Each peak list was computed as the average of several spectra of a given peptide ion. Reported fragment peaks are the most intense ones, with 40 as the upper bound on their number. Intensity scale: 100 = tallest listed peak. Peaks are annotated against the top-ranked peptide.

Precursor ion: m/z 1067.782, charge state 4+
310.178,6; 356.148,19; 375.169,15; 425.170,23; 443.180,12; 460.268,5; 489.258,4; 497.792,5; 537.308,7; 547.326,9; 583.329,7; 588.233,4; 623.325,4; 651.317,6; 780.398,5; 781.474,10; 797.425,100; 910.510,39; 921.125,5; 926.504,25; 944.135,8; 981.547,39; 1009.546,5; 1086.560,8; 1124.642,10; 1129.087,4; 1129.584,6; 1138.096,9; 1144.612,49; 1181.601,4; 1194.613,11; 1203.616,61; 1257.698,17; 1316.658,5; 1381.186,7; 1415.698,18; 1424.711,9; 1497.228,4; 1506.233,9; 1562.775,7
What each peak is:
m/z 310.18: y2
m/z 356.15: internal-PEE
m/z 375.17: internal-PYN
m/z 443.18: internal-PEES
m/z 537.31: y4
m/z 651.32: internal-PYNLY
m/z 780.40: y6-NH3
m/z 797.43: y6
m/z 910.51: y7
m/z 921.13: b24^3+
m/z 981.55: y8
m/z 1129.09: b20-H2O^2+
m/z 1129.58: b20-NH3^2+
m/z 1138.10: b20^2+
m/z 1144.61: y9
m/z 1194.61: b21-H2O^2+
m/z 1203.62: b21^2+
m/z 1257.70: y10
m/z 1316.66: b23^2+
m/z 1381.19: b24^2+
m/z 1415.70: b25-H2O^2+
m/z 1424.71: b25^2+
m/z 1497.23: b26-H2O^2+
m/z 1506.23: b26^2+
m/z 1562.78: b27^2+
Sequence: SFPQLKDKNVAVFDTAFHQTMPEESYLYALPYNLYK [90%]
Modified residues: none
Molecular formula: C200H291N45O57S
Monoisotopic mass: 4267.0976 Da
Bond coverage: 12 of 35
Source protein: Acetate kinase (ackA, P0A6A3)
Protein positions: 137-172
Protein's organism: Escherichia coli
Order not shown by the fragments: S1-T20, P22-E23, P31-Y32, N33-L34, Y35-K36

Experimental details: Biological source: Escherichia coli. The fragments were produced by HCD.